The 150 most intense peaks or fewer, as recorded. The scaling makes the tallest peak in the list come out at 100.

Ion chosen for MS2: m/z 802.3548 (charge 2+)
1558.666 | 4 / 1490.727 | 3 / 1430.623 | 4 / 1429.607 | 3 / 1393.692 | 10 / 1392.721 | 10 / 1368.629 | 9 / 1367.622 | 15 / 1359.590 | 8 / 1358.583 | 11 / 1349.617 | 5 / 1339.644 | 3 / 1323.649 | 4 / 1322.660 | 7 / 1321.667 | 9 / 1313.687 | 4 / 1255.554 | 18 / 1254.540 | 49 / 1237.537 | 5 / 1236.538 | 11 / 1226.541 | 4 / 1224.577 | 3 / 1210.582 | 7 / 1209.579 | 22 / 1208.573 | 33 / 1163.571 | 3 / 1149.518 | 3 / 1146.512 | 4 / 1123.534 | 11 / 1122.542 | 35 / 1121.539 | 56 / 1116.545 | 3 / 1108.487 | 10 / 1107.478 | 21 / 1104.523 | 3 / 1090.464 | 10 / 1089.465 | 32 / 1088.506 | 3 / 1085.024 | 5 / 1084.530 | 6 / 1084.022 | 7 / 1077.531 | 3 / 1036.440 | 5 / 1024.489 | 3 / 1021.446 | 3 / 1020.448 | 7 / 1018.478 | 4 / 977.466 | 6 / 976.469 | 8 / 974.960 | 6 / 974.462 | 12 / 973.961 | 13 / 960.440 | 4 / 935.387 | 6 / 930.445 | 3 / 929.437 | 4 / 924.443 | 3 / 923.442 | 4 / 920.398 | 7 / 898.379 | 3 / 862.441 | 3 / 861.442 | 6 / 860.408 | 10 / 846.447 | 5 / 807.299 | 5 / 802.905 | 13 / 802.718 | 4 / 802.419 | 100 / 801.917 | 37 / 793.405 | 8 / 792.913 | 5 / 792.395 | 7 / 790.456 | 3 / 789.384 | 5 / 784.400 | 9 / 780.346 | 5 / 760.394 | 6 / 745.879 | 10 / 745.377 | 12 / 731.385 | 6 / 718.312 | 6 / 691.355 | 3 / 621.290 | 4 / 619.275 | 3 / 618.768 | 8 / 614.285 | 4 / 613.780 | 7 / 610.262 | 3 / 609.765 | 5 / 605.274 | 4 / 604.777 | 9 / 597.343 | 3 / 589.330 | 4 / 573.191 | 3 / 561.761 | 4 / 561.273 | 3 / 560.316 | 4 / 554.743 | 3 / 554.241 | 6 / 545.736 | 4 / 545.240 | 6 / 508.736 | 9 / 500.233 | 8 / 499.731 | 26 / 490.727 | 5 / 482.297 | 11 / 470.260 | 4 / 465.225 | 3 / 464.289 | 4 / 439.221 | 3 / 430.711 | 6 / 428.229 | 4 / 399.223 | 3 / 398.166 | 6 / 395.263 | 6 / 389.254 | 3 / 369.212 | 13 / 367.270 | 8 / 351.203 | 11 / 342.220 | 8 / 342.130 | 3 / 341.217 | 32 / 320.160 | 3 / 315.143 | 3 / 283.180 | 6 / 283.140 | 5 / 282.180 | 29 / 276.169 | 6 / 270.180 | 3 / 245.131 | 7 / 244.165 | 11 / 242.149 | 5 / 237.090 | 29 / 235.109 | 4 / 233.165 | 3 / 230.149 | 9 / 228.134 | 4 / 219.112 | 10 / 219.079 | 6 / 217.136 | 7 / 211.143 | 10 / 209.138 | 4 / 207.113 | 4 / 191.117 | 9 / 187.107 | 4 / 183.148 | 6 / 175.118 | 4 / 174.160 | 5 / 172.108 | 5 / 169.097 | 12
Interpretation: AFTKPEDAC[Carbamidomethyl]SFIMS, very strong
Bonds covered: 8 of 13
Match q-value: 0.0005
Precursor neutral mass: 1602.695 Da
Peptide ends: one end was not made by the enzyme
Peak annotations:
1254.540,b11
1089.465,b10-18
237.090,y2
1107.478,b10
1255.554,b11+i
1367.622,b12
1236.538,b11-18
860.408,b8
1090.464,b10-18+i
1108.487,b10+i
219.112,b2
1368.629,b12+i
191.117,a2
618.768,b11-18^2
1020.448,b9
219.079,y2-18
554.241,b10^2
545.240,b10-18^2
430.711,b8^2
1237.537,b11-18+i
1349.617,b12-18
789.384,b7
1226.541,a11
545.736,b10-18^2+i
554.743,b10^2+i
1021.446,b9+i
342.130,internal PED
619.275,b11-18^2+i
320.160,b3

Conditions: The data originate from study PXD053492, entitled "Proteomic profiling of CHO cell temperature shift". Species sampled: Cricetulus griseus. The sample: strain: CHO-K1 (monoclonal antibody producing); material: cells; medium: SFM-II; treatment: temperature shift to 31 °C. The proteins were cleaved with trypsin. Fragment spectra were generated by HCD and measured on Orbitrap Eclipse.